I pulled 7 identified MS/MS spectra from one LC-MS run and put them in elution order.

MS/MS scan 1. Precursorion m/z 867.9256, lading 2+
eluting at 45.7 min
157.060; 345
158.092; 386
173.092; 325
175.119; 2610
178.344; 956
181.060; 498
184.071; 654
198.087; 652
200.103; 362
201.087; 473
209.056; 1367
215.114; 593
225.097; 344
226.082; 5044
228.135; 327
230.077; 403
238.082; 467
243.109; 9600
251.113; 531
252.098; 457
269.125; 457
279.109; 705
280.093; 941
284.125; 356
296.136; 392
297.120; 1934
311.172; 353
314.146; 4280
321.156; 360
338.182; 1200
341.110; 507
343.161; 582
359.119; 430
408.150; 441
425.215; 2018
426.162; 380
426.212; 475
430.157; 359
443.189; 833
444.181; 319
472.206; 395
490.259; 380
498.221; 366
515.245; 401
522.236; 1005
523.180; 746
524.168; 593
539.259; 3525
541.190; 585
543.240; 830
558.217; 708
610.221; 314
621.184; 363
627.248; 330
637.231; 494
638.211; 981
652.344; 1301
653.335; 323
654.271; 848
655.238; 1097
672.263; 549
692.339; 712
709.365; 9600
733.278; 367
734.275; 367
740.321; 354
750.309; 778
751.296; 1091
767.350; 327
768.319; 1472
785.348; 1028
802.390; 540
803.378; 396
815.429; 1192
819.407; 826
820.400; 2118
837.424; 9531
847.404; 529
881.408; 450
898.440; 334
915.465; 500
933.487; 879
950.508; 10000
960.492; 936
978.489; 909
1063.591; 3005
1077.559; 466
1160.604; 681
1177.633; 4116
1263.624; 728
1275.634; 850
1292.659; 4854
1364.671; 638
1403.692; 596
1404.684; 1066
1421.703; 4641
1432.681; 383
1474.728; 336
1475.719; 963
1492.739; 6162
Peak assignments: 175.119 y1 +R, 338.182 y2 +Y, 425.215 y3 +S, 539.259 y4 +N, 652.344 y5 +L, 709.365 y6 +G, 837.424 y7 +Q, 950.508 y8 +L, 1063.591 y9 +L, 1177.633 y10 +N, 1292.659 y11 +D, 1421.703 y12 +E, 1492.739 y13 +A, 243.109 b2 +NQ, 314.146 b3 +A, 443.189 b4 +E, 558.217 b5 +D, 672.263 b6 +N, 785.348 b7 +L, 158.092 y1-NH3, 321.156 y2-NH3, 522.236 y4-NH3, 692.339 y6-NH3, 819.407 y7-H2O, 820.400 y7-NH3, 933.487 y8-NH3, 1160.604 y10-NH3, 1275.634 y11-NH3, 1403.692 y12-H2O, 1404.684 y12-NH3, 1474.728 y13-H2O, 1475.719 y13-NH3, 802.390 y14-NH3(2+), 225.097 b2-H2O, 226.082 b2-NH3, 296.136 b3-H2O, 297.120 b3-NH3, 426.162 b4-NH3, 541.190 b5-NH3, 655.238 b6-NH3, 768.319 b7-NH3, 881.408 b8-NH3, 215.114 a2, 173.092 int AE-CO, 200.103 int QA, 201.087 int AE, 228.135 int NL, 230.077 int DN, 341.110 int EDN-H2O, 343.161 int DNL, 359.119 int EDN, 430.157 int AEDN, 472.206 int EDNL
Candidates, best first:
1) NQAEDNLLQGLNSYR, 0.99

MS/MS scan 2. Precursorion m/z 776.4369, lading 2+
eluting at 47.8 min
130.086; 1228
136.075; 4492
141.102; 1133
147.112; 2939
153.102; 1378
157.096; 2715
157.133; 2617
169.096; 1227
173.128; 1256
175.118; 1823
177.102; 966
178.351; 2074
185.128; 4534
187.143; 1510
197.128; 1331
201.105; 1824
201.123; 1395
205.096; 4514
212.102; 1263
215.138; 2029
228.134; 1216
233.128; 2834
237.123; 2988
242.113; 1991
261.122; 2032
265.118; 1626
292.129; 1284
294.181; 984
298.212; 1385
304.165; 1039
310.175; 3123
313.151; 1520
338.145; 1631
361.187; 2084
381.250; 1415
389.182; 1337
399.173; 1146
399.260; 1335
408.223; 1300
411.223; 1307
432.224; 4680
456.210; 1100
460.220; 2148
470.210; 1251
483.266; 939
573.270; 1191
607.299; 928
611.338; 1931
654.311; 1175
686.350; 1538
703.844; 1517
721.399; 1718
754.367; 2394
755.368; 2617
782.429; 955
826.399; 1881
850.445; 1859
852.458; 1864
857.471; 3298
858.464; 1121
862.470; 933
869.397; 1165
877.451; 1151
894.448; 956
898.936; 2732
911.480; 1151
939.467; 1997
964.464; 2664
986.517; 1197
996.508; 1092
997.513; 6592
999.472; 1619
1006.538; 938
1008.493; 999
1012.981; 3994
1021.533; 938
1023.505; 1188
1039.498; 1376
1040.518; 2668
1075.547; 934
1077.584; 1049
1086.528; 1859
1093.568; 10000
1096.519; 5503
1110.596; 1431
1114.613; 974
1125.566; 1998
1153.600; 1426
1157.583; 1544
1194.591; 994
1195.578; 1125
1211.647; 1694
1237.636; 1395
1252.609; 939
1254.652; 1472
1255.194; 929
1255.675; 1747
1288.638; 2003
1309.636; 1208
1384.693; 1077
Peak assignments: 147.112 y1 +K, 310.175 y2 +Y, 411.223 y3 +T, 611.338 y5 +SL, 782.429 y6 +K(carb), 911.480 y7 +E, 1040.518 y8 +E, 1153.600 y9 +L, 1254.652 y10 +T, 185.128 b2 +AL, 298.212 b3 +L, 399.260 b4 +T, 130.086 y1-NH3, 894.448 y7-NH3, 1023.505 y8-NH3, 1237.636 y10-NH3, 381.250 b4-H2O, 157.133 a2, 136.075 Y immonium
Candidates, best first:
1) ALLTLEEK(carb)SLTYK, 0.90

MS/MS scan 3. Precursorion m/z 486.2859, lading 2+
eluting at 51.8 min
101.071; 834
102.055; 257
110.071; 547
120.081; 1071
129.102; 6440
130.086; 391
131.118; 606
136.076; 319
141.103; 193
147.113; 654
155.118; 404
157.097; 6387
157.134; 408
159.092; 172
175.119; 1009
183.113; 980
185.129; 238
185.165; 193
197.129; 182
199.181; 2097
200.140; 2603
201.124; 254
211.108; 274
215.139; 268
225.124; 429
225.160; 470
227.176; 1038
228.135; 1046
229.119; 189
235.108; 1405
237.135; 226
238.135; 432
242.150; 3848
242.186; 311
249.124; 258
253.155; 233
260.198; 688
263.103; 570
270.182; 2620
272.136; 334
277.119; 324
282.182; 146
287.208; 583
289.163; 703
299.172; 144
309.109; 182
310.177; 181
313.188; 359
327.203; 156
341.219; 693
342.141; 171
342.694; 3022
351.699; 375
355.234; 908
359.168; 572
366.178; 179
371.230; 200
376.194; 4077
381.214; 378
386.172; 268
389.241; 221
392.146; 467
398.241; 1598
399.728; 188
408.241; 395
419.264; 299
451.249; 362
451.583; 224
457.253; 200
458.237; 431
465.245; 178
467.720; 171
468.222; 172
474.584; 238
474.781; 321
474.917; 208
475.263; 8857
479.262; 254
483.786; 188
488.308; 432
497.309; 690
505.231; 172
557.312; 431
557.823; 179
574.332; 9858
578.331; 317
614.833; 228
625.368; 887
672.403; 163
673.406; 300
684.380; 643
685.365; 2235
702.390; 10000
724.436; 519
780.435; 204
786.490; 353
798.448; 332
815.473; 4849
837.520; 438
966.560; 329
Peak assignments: 175.119 y1 +R, 289.163 y2 +N, 376.194 y3 +S, 475.263 y4 +V, 238.135 y4(2+), 574.332 y5 +V, 702.390 y6 +Q, 351.699 y6(2+), 815.473 y7 +I, 408.241 y7(2+), 157.097 b1 +(carb)-I, 270.182 b2 +I, 398.241 b3 +Q, 497.309 b4 +V, 272.136 y2-NH3, 359.168 y3-NH3, 457.253 y4-H2O, 458.237 y4-NH3, 684.380 y6-H2O, 685.365 y6-NH3, 342.694 y6-H2O(2+), 798.448 y7-NH3, 399.728 y7-NH3(2+), 381.214 b3-NH3, 129.102 a1, 242.186 a2, 200.140 int QV-CO, 228.135 int QV, 242.150 int IQ, 327.203 int QVV, 341.219 int IQV, 101.071 Q immonium
Candidates, best first:
1) (carb)-IIQVVSNR, 0.85

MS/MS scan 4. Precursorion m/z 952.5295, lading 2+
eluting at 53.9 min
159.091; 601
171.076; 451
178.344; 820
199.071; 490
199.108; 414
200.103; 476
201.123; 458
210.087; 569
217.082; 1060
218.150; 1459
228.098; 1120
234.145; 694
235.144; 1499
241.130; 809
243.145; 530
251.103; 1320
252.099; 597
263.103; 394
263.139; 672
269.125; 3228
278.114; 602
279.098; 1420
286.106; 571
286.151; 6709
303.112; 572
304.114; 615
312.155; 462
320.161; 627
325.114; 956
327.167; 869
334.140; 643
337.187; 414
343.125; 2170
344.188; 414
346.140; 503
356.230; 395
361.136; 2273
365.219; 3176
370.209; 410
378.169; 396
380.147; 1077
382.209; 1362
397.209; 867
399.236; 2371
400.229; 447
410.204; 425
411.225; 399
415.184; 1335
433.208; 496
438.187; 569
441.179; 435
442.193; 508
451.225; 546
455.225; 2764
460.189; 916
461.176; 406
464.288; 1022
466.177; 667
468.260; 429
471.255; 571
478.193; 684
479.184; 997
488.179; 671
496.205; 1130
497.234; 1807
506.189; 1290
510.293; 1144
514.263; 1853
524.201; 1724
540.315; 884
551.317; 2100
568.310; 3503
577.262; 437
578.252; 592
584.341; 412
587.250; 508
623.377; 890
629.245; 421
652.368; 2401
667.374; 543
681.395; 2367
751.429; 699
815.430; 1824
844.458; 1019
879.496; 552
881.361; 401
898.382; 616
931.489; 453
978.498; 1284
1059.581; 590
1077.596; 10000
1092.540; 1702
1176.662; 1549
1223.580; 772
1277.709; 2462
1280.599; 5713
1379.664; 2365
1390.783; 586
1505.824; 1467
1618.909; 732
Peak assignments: 234.145 y2 +SK, 397.209 y3 +Y, 510.293 y4 +I, 623.377 y5 +I, 751.429 y6 +Q, 879.496 y8 +GA, 1077.596 y10 +PT, 1176.662 y11 +V, 1277.709 y12 +T, 1390.783 y13 +I, 1505.824 y14 +D, 1618.909 y15 +I, 286.151 b2 +NK(carb), 399.236 b3 +I, 514.263 b4 +D, 1059.581 y10-H2O, 269.125 b2-NH3, 382.209 b3-NH3, 497.234 b4-NH3, 568.310 b11-H2O(2+), 327.167 int PTGA, 370.209 int GAQI, 455.225 int PTGAQ
Candidates, best first:
1) NK(carb)IDITVPTGAQIIYSK, 0.85
2) (carb)-NKIDITVPTGAQIIYSK, 0.05
These differ only in where the modification sits.

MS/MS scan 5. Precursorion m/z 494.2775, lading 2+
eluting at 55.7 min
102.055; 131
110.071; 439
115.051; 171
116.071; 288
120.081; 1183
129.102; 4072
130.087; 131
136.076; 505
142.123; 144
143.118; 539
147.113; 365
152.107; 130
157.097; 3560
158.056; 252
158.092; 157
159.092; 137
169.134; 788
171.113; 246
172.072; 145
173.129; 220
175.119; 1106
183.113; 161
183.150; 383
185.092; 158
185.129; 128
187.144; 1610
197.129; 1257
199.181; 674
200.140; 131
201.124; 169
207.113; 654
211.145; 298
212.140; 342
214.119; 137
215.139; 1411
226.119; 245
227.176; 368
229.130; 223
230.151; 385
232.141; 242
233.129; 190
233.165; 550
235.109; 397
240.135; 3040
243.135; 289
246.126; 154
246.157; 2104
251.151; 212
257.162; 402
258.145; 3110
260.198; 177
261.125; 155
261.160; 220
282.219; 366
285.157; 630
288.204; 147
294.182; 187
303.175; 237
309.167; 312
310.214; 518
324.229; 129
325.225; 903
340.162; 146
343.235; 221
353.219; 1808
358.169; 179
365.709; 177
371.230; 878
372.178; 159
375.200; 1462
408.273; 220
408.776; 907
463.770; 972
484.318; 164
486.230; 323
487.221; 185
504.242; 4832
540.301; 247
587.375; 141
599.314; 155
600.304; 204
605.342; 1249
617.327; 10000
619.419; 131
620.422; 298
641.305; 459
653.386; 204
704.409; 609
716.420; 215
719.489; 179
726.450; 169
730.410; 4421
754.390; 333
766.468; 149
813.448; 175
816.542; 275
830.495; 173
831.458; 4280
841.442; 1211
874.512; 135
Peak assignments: 175.119 y1 +R, 246.157 y2 +A, 375.200 y3 +E, 504.242 y4 +E, 617.327 y5 +I, 309.167 y5(2+), 730.410 y6 +I, 365.709 y6(2+), 831.458 y7 +T, 157.097 b1 +(carb)-L, 258.145 b2 +T, 371.230 b3 +I, 484.318 b4 +I, 158.092 y1-NH3, 229.130 y2-NH3, 358.169 y3-NH3, 486.230 y4-H2O, 487.221 y4-NH3, 599.314 y5-H2O, 600.304 y5-NH3, 240.135 b2-H2O, 353.219 b3-H2O, 129.102 a1, 230.151 a2, 343.235 a3, 187.144 int TI-CO, 197.129 int TI-H2O, 199.181 int II-CO, 215.139 int TI, 227.176 int II, 243.135 int IE, 372.178 int IEE, 102.055 E immonium
Candidates, best first:
1) (carb)-LTIIEEAR, 0.90

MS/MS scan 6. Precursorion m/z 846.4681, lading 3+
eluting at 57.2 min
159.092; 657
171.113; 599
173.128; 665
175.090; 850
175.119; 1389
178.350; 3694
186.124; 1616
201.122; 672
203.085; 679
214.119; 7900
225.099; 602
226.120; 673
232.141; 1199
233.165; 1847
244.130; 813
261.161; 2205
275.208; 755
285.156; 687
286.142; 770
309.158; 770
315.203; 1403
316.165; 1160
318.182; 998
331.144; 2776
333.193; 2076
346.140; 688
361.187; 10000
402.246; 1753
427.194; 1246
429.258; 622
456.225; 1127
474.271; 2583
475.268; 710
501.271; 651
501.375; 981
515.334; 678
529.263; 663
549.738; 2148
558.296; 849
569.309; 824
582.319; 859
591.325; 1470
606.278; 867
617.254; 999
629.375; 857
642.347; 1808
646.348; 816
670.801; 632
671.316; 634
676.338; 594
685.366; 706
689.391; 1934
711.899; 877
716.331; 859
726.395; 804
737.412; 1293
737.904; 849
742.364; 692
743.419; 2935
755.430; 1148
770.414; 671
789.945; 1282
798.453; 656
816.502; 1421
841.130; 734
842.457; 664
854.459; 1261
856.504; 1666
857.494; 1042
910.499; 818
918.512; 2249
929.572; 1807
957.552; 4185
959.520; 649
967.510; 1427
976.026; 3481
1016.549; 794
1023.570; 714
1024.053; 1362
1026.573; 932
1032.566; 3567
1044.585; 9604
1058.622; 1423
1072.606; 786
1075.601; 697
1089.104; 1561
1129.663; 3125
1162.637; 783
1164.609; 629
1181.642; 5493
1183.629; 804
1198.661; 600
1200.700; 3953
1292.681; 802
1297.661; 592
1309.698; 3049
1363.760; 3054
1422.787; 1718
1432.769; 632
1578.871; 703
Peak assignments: 175.119 y1 +R, 232.141 y2 +G, 402.246 y4 +GI, 515.334 y5 +L, 629.375 y6 +N, 743.419 y7 +N, 856.504 y8 +I, 957.552 y9 +T, 1044.585 y10 +S, 1181.642 y11 +H, 591.325 y11(2+), 1309.698 y12 +Q, 1422.787 y13 +I, 711.899 y13(2+), 1578.871 y15 +GV, 789.945 y15(2+), 854.459 y16(2+) +E, 918.512 y17(2+) +K, 976.026 y18(2+) +D, 1032.566 y19(2+) +I, 1089.104 y20(2+) +I, 1162.637 y21(2+) +F, 214.119 b2 +(carb)-GL, 361.187 b3 +F, 474.271 b4 +I, 959.520 b8, 1016.549 b9 +G, 726.395 y7-NH3, 1026.573 y10-H2O, 1164.609 y11-NH3, 582.319 y11-H2O(2+), 1292.681 y12-NH3, 646.348 y12-H2O(2+), 967.510 y18-NH3(2+), 1023.570 y19-H2O(2+), 1024.053 y19-NH3(2+), 186.124 a2, 333.193 a3, 171.113 int LG, 225.099 int HS, 233.165 int LF-CO, 244.130 int DK, 261.161 int LF, 285.156 int NLG, 286.142 int EGV
Candidates, best first:
1) (carb)-GLFIIDKEGVIQHSTINNLGIGR, 0.85

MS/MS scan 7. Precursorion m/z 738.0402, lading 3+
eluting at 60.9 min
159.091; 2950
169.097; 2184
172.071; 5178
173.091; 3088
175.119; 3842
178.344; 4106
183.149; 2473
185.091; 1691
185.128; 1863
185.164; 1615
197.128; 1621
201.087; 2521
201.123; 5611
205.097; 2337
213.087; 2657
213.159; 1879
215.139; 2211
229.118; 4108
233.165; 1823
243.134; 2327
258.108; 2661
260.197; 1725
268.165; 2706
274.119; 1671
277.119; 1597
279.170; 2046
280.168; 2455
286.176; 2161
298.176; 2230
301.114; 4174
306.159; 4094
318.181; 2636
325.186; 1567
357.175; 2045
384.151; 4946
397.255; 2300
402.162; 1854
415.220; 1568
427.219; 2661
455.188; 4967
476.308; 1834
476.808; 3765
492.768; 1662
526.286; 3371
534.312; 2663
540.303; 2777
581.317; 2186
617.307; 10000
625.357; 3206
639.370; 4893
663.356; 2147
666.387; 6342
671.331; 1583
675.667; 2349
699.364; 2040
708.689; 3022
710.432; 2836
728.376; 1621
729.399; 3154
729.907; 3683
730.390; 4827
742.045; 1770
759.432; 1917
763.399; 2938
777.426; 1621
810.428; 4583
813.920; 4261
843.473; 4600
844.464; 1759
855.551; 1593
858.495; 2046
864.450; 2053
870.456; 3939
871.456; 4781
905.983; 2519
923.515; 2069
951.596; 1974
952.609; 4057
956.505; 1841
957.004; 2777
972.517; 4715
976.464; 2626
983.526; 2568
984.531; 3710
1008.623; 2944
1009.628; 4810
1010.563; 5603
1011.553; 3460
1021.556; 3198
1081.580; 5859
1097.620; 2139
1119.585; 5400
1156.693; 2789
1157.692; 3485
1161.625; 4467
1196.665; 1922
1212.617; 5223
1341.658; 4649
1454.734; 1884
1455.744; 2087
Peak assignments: 260.197 y2 +LK, 397.255 y3 +H, 534.312 y4 +H, 663.356 y5 +E, 810.428 y6 +F, 923.515 y7 +L, 1081.580 y9 +AS, 1212.617 y10 +M, 1341.658 y11 +E, 671.331 y11(2+), 1454.734 y12 +L, 763.399 y13(2+) +A, 813.920 y14(2+) +T, 870.456 y15(2+) +L, 905.983 y16(2+) +A, 956.505 y17(2+) +T, 172.071 b2 +(carb)-GA, 301.114 b3 +E, 402.162 b4 +T, 871.456 b9, 384.151 b4-H2O, 455.188 b5-H2O, 268.165 int TAL-H2O, 286.176 int TAL, 415.220 int ETAL, 957.004 y17(2+) M+1, 1455.744 y12 M+1
Candidates, best first:
1) (carb)-GAETALTALEMASLFEHHLK, 0.85

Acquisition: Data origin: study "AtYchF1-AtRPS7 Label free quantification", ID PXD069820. The sample was obtained from Arabidopsis thaliana. Total protein from 11-day-old whole seedlings, chloroform-methanol precipitation, urea lysis, DTT/iodoacetamide, overnight tryptic digestion, C18 desalting; label-free LC-MS/MS on an Orbitrap Fusion Lumos. Conditions of this sample: material: whole seedlings; time: 11 days old. Proteins were proteolysed with trypsin. Acquired on Orbitrap Fusion Lumos with HCD.